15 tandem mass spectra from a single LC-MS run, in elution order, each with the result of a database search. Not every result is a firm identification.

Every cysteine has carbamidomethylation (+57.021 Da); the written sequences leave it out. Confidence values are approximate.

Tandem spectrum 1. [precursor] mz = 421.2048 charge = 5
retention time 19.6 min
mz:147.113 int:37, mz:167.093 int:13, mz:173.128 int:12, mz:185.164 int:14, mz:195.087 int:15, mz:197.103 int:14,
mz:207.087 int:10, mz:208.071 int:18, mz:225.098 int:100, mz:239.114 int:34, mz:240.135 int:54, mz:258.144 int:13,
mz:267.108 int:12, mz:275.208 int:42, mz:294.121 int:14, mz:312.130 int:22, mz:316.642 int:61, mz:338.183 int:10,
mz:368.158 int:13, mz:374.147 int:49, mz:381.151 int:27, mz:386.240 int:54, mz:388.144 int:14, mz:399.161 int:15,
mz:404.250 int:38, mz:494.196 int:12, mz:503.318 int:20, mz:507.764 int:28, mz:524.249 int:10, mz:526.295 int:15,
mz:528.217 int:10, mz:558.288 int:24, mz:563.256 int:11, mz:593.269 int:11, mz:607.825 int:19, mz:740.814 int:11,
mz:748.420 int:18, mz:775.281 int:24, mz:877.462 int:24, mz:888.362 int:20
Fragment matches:
y1	147.11
y2	275.21
y3	404.25
y4	503.32
y7	748.42
y8	877.46
y9++	507.76
y10++	558.29
y11++	607.83
b2	225.10
b3	312.13
b4	399.16
b7	775.28
b7++	388.14
b8	888.36
y3-H2O	386.24
b2-H2O	207.09
b3-H2O	294.12
b4-H2O	381.15
b5-H2O	528.22
b14-H2O++	740.81
a2	197.10
int TH	239.11
int EK-H2O	240.14
int EK	258.14
int HE	267.11
int VTH	338.18
int THE	368.16
Match: SHSSFS[Dehydrated]CLVTHEGSTVEKK
How sure: likely
Other contenders: SHSS[Dehydrated]FSCLVTHEGSTVEKK [unlikely]
Positional isomers that this scan does not fully resolve.

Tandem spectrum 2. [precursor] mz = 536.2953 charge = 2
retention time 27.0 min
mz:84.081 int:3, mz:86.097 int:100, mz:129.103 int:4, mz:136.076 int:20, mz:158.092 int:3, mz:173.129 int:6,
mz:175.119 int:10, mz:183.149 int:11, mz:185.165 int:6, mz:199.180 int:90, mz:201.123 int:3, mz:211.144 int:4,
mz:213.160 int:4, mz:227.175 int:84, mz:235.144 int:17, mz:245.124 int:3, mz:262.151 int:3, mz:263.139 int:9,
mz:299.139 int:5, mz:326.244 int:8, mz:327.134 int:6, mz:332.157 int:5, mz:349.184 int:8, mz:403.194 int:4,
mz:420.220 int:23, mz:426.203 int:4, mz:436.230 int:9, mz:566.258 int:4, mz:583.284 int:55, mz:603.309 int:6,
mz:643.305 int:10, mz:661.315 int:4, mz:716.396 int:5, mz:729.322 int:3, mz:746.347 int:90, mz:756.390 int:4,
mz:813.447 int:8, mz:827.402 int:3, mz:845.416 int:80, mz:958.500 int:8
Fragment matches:
y1	175.12
y2	262.15
y3	349.18
y4	420.22
y5	583.28
y6	746.35
y7	845.42
y8	958.50
b2	227.18
b3	326.24
y1-NH3	158.09
y2-NH3	245.12
y3-NH3	332.16
y4-NH3	403.19
y5-NH3	566.26
y6-NH3	729.32
y7-H2O	827.40
a2	199.18
int LV-CO	185.17
int LV	213.16
int VY-CO	235.14
int VY	263.14
int YY-CO	299.14
int YY	327.13
int VYY	426.20
imm. L/I	86.10
imm. Y	136.08
Match: LLVYYASSR
How sure: likely
Other contenders: none in contention

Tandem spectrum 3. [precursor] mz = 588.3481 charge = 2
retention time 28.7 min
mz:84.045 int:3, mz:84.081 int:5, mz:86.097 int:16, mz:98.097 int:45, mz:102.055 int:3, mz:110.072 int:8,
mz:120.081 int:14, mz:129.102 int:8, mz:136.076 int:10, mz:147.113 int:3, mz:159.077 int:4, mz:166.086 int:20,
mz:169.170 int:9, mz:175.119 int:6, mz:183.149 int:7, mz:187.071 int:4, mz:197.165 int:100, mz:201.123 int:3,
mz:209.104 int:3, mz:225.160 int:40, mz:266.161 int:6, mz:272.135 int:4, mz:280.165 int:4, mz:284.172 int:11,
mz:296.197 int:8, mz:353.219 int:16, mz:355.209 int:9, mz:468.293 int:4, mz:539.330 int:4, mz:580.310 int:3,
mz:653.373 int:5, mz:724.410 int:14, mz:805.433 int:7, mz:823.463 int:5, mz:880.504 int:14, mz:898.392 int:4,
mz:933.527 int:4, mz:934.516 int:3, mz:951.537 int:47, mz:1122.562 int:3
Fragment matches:
y1	147.11
y2	284.17
y3	355.21
y4	468.29
y5	539.33
y6	653.37
y7	724.41
y9	880.50
y10	951.54
b2	225.16
b3	296.20
b4	353.22
y1-H2O	129.10
y2-H2O	266.16
y10-NH3	934.52
a1	98.10
a2	197.17
int AH	209.10
imm. K-NH3	84.08
imm. L/I	86.10
imm. H	110.07
Match: [Delta:H(2)C(2)]-VVAGVANALAHK
How sure: likely
Other contenders: none in contention

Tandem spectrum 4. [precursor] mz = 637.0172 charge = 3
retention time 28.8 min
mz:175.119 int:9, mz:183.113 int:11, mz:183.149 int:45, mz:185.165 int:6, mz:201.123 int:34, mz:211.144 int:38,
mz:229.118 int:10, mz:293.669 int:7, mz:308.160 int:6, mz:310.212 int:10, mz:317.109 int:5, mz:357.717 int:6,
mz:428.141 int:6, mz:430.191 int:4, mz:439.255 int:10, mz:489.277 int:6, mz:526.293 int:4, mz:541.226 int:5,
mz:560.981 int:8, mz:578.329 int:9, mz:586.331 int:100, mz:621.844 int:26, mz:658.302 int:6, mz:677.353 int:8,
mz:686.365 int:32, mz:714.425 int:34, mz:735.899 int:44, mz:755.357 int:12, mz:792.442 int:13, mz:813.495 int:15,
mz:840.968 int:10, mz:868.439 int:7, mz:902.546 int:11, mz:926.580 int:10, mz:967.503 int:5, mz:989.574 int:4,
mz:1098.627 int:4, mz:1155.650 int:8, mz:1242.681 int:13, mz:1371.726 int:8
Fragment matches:
y1	175.12
y5	489.28
y6	586.33
y6++	293.67
y7	714.43
y7++	357.72
y8	813.50
y9	926.58
y11	1098.63
y12	1155.65
y12++	578.33
y13	1242.68
y13++	621.84
y14	1371.73
y14++	686.37
y15++	735.90
y16++	792.44
y17++	840.97
y17+++	560.98
b2	229.12
b4	439.26
b9	868.44
b3-H2O	308.16
a2	201.12
int PL-CO	183.15
int PL	211.14
int VPL	310.21
int SGGD	317.11
Match: EVPLVESGGDLVKPGGSLR
How sure: likely
Other contenders: none in contention

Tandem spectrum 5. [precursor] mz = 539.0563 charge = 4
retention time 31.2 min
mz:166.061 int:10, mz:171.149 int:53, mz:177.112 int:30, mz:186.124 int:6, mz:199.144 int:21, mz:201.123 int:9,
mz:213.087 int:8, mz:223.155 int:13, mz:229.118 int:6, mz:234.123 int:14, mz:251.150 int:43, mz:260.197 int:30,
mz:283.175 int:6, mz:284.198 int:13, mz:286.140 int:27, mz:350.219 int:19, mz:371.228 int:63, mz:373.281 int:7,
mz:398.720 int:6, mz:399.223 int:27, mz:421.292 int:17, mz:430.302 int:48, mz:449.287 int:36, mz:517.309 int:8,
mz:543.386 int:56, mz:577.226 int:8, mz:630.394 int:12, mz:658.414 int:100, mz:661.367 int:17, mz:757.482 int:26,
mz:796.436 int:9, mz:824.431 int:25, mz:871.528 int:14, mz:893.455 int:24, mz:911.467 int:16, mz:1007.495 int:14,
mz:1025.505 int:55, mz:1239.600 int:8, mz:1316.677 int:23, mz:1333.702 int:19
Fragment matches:
y2	260.20
y3	373.28
b2	201.12
b4	371.23
Match: TVLGEYNLFSRKIEEILK isolated at M+1
How sure: possible
Other contenders: none in contention

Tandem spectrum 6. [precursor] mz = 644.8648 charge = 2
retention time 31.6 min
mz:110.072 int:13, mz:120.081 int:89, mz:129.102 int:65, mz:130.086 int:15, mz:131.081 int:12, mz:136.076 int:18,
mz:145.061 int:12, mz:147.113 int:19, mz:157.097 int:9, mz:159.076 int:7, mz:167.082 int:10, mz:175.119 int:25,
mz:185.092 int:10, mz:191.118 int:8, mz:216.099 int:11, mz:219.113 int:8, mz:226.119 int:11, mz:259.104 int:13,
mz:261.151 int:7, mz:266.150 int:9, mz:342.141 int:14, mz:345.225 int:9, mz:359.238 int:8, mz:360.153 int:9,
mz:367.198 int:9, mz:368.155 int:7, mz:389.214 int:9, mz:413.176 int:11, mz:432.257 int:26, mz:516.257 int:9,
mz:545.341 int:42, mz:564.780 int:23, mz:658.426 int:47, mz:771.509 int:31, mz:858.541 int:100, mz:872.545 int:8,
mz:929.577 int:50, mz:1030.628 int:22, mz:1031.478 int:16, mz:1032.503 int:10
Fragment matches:
y1	175.12
y3	345.23
y4	432.26
y5	545.34
y6	658.43
y7	771.51
y8	858.54
y9	929.58
y10	1030.63
b2	145.06
b3	259.10
b4	360.15
b4-H2O	342.14
b5-H2O	413.18
int AS-CO	131.08
int AS	159.08
int NT	216.10
Match: SGNTASLLISGLR
How sure: likely
Other contenders: none in contention

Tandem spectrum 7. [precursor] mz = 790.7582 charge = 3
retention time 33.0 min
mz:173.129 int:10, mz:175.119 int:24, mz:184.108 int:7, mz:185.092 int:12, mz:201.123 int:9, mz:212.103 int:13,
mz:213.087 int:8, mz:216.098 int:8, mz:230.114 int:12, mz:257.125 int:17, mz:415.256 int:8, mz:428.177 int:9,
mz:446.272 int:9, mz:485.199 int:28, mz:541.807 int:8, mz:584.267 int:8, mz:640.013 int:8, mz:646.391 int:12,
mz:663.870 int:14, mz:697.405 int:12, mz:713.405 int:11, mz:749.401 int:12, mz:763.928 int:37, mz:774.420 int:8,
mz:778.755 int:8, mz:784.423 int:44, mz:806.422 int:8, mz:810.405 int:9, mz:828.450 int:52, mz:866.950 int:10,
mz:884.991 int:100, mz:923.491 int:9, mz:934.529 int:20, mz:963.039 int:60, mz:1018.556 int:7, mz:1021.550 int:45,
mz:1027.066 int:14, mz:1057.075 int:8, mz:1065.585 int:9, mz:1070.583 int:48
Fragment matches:
y1	175.12
y16++	923.49
y18++	1021.55
y19++	1057.08
b3	257.13
b15-H2O++	806.42
precursor-H2O+++	784.42
Match: AGQAPVTVIYKDTERPSGIPNR isolated at M+1
How sure: possible
Other contenders: none in contention

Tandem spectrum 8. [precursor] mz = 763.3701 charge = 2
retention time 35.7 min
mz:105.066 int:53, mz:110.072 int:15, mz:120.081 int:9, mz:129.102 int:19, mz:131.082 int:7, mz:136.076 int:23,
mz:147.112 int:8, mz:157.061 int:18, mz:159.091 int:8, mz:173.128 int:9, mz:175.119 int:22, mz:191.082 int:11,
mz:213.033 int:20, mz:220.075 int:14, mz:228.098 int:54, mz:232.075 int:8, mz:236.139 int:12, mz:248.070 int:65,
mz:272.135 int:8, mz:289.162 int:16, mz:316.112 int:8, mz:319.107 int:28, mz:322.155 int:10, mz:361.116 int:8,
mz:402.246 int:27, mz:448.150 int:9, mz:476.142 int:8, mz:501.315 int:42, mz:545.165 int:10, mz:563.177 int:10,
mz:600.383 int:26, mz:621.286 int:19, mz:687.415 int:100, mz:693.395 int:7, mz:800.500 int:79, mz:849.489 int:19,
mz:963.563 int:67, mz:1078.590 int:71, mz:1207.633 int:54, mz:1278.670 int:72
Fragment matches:
y1	175.12
y2	289.16
y3	402.25
y4	501.32
y5	600.38
y6	687.42
y7	800.50
y8	963.56
y9	1078.59
y10	1207.63
y11	1278.67
b2	248.07
b3	319.11
b4	448.15
b5	563.18
y2-NH3	272.14
b5-H2O	545.17
a2	220.08
int CA	232.08
int AED	316.11
int CAE	361.12
int CAED	476.14
imm. Y	136.08
Match: SCAEDYLSVVLNR
How sure: confident
Other contenders: none in contention

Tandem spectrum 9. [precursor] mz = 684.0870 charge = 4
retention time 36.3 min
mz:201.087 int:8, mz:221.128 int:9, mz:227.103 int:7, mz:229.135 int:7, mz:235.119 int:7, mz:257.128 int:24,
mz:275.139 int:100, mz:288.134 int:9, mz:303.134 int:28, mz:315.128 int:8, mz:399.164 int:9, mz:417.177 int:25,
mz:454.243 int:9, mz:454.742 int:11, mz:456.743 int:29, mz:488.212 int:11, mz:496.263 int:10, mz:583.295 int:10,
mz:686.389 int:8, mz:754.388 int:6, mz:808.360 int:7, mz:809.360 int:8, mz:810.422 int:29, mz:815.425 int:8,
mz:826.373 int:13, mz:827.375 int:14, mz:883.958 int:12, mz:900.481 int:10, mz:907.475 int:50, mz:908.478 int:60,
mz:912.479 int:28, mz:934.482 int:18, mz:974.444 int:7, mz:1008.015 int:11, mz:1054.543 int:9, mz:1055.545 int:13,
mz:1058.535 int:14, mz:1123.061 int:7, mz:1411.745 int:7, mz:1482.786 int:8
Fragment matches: nothing assigned
Match: no confident match

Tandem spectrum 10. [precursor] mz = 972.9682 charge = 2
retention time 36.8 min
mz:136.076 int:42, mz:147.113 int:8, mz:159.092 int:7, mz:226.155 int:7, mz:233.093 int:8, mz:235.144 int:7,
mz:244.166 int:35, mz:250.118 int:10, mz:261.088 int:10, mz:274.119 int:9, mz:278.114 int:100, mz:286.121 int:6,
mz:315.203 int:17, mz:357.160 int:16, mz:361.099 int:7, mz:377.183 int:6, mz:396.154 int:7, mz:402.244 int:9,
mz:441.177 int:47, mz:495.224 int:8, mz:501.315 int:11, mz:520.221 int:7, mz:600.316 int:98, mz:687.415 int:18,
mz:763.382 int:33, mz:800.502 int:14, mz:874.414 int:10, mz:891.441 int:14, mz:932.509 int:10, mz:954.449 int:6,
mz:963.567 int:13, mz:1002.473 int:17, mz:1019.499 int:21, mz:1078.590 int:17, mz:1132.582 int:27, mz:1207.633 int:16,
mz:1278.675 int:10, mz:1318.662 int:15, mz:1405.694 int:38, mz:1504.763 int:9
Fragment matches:
y1	147.11
y2	244.17
y3	315.20
y6	600.32
y7	763.38
y8	891.44
y9	1019.50
y10	1132.58
y11	1318.66
y12	1405.69
y13	1504.76
b2	278.11
b3	441.18
y2-H2O	226.16
y8-NH3	874.41
y9-NH3	1002.47
b2-NH3	261.09
a2	250.12
int SW	274.12
int PGM	286.12
int PGMA	357.16
int NYV	377.18
imm. Y	136.08
imm. W	159.09
Match: YNYVSWLQQYPGMAPK
How sure: likely
Other contenders: none in contention

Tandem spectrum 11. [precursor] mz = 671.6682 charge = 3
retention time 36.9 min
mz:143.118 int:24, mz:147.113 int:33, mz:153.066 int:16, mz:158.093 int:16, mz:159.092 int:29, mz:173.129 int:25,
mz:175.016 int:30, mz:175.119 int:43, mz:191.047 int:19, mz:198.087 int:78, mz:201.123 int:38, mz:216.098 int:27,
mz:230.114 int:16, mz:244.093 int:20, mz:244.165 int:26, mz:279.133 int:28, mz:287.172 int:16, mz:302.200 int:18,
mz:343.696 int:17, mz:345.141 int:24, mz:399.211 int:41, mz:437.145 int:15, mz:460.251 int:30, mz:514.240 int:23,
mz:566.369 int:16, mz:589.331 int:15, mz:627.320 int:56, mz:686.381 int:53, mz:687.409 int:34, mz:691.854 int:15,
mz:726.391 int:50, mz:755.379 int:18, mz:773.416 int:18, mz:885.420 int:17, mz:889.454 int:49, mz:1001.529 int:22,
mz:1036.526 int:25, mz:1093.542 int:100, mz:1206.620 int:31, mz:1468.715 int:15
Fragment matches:
y1	175.12
y3	399.21
y4	514.24
y5	627.32
y6	726.39
y7	889.45
y8	1036.53
y9	1093.54
y10	1206.62
y12	1468.72
b3	216.10
y1-NH3	158.09
b3-H2O	198.09
int VT-CO	173.13
int VT	201.12
int TQ	230.11
int QD	244.09
int TQD	345.14
Match: GSAVTQDFLGFYVLDSHR isolated at M+1
How sure: confident
Other contenders: none in contention

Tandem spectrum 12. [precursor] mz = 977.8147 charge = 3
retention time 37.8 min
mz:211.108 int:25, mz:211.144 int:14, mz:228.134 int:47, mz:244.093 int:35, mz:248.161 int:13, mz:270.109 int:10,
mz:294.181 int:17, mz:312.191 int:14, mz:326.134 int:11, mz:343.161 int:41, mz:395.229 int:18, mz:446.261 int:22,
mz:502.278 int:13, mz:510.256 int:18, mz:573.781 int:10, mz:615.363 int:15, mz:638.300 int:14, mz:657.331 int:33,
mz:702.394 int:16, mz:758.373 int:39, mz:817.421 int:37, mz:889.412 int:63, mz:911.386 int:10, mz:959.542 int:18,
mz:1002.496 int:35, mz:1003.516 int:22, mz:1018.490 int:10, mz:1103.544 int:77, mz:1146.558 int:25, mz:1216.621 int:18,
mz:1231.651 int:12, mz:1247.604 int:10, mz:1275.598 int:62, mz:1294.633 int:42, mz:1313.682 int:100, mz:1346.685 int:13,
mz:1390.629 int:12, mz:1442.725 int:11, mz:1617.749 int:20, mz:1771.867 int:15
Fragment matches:
y2	248.16
y3	395.23
y4	510.26
y5	657.33
y6	758.37
y7	889.41
y8	1002.50
y9	1103.54
y10	1216.62
y11	1313.68
y12	1442.73
y16	1771.87
y24++	1294.63
b2	228.13
b3	343.16
b16	1617.75
b2-NH3	211.11
b3-NH3	326.13
int PI	211.14
int QD	244.09
int PIT-H2O	294.18
int PIT	312.19
int PPAVH	502.28
int PPAVHL	615.36
Match: VQDPPAVHLSN[Deamidated]GSGQEPITIMTFDFTK isolated at M+1
How sure: probable
Other contenders: none in contention

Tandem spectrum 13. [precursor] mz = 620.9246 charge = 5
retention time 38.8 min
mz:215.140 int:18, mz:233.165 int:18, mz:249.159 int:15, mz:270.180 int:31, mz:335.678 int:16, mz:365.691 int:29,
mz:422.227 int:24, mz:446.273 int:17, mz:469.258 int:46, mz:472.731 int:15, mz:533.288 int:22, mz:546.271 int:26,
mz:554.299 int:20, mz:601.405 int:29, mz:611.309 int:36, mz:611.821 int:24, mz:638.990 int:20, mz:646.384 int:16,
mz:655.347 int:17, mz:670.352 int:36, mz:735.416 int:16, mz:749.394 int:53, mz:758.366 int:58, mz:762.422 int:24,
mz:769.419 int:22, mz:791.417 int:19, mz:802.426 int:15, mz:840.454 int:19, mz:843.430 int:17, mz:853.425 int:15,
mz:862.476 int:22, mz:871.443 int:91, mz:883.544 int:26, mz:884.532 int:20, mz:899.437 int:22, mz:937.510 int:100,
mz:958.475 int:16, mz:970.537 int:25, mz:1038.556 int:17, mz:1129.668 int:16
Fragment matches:
y5	533.29
y6	670.35
y6++	335.68
y7	769.42
y8	840.45
y9	937.51
y9++	469.26
y10	1038.56
y18+++	638.99
b6	758.37
b7	871.44
a2	233.17
int TL	215.14
Match: FLSHCLLVTLASHHPAEFTPAVHASLDK isolated at M+2
How sure: probable
Other contenders: none in contention

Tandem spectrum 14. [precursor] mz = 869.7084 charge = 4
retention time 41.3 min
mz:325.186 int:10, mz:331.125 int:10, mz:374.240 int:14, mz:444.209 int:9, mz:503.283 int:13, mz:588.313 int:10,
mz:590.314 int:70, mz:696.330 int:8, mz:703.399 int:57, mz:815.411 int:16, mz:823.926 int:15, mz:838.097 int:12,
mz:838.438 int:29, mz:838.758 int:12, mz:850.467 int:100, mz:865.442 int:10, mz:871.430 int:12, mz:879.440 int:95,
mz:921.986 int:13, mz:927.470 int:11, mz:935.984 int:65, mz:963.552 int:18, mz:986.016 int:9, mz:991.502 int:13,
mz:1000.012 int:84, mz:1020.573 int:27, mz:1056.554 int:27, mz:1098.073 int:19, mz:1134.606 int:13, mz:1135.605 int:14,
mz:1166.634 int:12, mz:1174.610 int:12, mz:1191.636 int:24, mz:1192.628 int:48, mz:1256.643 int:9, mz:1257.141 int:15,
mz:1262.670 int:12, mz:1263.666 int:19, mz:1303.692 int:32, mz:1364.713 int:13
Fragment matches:
y3	374.24
y4	503.28
y5	590.31
y6	703.40
y7	850.47
y8	963.55
y9	1020.57
y10	1135.61
y11	1192.63
y12	1263.67
y13	1364.71
b5	588.31
b10	1166.63
b11	1303.69
b14++	815.41
b15++	879.44
b16++	935.98
b17++	1000.01
b18++	1056.55
b23++	1257.14
y11-H2O	1174.61
b16-NH3++	927.47
b17-NH3++	991.50
b19-H2O++	1098.07
precursor-NH3++++	865.44
int SEN	331.13
int ISEN	444.21
int PDNQLQ	696.33
Match: AFQQLLHTLNHPDNQLQLTAGN[Deamidated]GLFISENIK
How sure: probable
Other contenders: AFQQLLHTLNHPDNQLQLTAGNGLFISENIK isolated at M+1 [unlikely]
Deamidation and a 13C precursor both add about 1 Da.

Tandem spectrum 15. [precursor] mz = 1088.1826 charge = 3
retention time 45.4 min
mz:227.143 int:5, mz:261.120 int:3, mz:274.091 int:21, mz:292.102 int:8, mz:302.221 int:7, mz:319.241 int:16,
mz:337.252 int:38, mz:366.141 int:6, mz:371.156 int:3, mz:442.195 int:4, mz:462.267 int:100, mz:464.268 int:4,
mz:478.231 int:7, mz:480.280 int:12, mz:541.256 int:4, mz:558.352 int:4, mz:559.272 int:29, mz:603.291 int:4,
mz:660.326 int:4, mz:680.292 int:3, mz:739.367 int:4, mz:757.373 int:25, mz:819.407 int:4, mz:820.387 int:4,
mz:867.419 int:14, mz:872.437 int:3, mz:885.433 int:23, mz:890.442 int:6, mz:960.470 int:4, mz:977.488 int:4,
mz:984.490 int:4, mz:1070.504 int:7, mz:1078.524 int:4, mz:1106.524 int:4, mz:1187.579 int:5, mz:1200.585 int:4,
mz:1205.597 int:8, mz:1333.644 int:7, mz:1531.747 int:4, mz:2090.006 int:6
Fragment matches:
y6	559.27
y7	660.33
y8	757.37
y9	885.43
y10	984.49
y12	1200.59
y20	2090.01
y6-H2O	541.26
y8-H2O	739.37
y9-H2O	867.42
int PASD	371.16
int PASDA	442.20
int DKFS	478.23
Match: DYWSTFKDKFSGLWDLASEVQPTPASDAV isolated at M+2
How sure: probable
Other contenders: none in contention

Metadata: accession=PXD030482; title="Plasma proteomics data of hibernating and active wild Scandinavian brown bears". Sample: Ursus arctos arctos. Plasma proteomics of wild subadult Scandinavian brown bears sampled during hibernation (winter) and in the active state (summer). Paired winter and summer samples from the same bears allow identification of proteins linked to hibernation physiology. The peptides come from proteins digested with trypsin. MS instrument: Q Exactive HF | fragmentation: HCD.